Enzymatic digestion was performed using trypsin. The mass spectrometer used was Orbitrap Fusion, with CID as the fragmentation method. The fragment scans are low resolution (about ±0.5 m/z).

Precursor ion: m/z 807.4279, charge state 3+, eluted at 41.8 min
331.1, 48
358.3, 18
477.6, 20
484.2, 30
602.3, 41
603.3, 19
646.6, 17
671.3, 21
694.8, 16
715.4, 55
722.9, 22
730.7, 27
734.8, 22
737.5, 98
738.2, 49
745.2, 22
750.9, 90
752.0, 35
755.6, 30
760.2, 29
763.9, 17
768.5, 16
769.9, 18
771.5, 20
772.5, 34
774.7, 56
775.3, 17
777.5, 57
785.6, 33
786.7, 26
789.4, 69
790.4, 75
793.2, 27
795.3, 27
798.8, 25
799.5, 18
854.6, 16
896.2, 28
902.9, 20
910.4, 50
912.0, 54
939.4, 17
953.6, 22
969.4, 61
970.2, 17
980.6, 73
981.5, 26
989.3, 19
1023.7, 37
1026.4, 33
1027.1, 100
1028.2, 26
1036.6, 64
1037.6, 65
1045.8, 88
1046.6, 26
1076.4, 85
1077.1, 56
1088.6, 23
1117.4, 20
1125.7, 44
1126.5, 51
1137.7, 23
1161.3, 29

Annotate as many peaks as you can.
750.9,y21+++
1045.8,b20++
1076.4,y20++
969.4,y18++
774.7,y22+++
715.4,y7
910.4,b17++
331.1,y3
1125.7,y21++
602.3,y6
1026.4,y19++
484.2,b5
755.6,b7
1161.3,y22++
1137.7,b22++
953.6,y9
734.8,b14++
671.3,y13++
989.3,b19++
603.3,y6 iso1
358.3,y7++
646.6,y18+++

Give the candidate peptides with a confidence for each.
VAVVDDRPQVGGNC(cam)THLGTIPSK (0.99)

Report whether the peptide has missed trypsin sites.
Missed cleavages: none.